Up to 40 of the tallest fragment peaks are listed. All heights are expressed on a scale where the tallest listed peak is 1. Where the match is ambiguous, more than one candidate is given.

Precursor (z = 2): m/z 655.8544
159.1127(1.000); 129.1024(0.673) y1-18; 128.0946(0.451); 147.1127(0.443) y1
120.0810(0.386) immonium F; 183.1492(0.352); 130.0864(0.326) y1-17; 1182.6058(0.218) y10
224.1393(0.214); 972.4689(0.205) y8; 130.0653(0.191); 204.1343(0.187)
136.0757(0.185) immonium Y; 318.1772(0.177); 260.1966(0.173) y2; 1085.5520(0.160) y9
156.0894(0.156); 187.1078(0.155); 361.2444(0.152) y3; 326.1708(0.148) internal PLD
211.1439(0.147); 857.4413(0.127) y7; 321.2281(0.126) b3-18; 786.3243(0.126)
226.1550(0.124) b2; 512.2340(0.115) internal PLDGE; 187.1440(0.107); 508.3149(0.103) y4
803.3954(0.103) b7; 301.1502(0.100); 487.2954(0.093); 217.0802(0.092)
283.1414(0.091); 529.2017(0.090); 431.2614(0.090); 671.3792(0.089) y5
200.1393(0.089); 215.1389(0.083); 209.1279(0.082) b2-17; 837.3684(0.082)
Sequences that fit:
* KPLDGEYFTLK [99%]
Modifications: none; Chemical formula: C62H95N13O18; Precursor error: +1.9 ppm; Intensity explained: 49%; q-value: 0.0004; Precursor neutral mass: 1309.694 Da; Order not fixed by the main ion series: G5-E6

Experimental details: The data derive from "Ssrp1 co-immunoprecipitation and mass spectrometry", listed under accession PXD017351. This one is from Mus musculus. Recorded for this sample: strain: E14 embryonic stem cells; material: cells; treatment: bait: 3HA-Ssrp1; extract: anti-HA immunoprecipitation. Protease for the digest: trypsin. MS instrument: Q Exactive | fragmentation: HCD.